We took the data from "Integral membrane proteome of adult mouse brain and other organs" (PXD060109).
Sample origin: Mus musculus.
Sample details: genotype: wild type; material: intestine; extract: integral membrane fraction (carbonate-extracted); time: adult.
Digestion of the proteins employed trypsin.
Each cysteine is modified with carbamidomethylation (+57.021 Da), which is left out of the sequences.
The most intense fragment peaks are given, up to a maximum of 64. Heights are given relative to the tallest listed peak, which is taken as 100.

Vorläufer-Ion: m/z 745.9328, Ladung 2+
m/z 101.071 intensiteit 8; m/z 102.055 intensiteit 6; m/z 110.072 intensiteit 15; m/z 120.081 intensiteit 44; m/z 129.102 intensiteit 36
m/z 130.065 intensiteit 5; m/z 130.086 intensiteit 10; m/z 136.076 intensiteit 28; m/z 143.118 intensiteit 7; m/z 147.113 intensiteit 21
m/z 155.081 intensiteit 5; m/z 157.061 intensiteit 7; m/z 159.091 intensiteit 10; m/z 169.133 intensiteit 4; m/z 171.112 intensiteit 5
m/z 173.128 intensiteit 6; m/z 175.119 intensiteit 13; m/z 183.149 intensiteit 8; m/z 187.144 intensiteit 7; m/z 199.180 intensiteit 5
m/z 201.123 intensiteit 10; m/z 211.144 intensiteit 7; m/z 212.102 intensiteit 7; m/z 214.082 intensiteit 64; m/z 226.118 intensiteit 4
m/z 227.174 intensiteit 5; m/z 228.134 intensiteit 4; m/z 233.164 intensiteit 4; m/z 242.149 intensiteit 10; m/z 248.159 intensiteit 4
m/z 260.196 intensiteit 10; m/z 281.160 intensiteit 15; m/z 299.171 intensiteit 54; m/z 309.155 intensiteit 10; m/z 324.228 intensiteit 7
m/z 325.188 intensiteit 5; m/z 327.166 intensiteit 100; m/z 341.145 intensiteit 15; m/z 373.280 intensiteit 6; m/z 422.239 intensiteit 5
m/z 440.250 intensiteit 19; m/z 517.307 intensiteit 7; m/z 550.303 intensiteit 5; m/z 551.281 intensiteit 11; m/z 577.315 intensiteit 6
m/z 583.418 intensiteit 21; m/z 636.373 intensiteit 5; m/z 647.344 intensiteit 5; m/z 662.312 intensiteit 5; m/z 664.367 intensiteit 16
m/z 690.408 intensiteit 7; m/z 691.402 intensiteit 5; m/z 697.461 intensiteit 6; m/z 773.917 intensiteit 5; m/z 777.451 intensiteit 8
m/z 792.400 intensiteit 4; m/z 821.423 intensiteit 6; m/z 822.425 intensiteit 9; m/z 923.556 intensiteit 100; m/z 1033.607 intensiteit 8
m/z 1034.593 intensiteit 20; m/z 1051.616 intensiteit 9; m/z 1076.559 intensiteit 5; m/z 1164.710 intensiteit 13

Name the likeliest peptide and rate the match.
(+27.99)-QGLLQPENPLLLK
Confidence in the match: fairly confident

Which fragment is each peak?
mz,ion
923.556,y8
327.166,b3
214.082,b2
299.171,a3
129.102,y1-H2O
147.113,y1
583.418,y5
1034.593,y9-NH3
440.250,b4
664.367,internal-PENPLL
341.145,internal-PEN
551.281,b5-NH3
130.086,y1-NH3
242.149,internal-LQ
260.196,y2
309.155,b3-H2O
1051.616,y9
1033.607,y9-H2O
101.071,Q immonium
183.149,internal-PL-CO
211.144,internal-PL
157.061,b1
324.228,internal-PLL
212.102,internal-NP
517.307,y9-H2O(2+)
143.118,internal-GL-CO
697.461,y6
102.055,E immonium
373.280,y3
199.180,internal-LL-CO
550.303,b5-H2O
325.188,internal-NPL
227.174,internal-LL
422.239,b4-H2O
171.112,internal-GL
226.118,internal-QP

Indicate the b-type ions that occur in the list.
b1, b2, b3 and b4.

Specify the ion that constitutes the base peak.
m/z 923.556 corresponds to y8, i.e. the last 8 residues (PENPLLLK), charge 1+.

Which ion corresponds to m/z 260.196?
It is y2 at m/z 260.196: the last 2 residues (LK), charge 1+.

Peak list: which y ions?
y1, y2, y3, y5, y6, y8 and y9.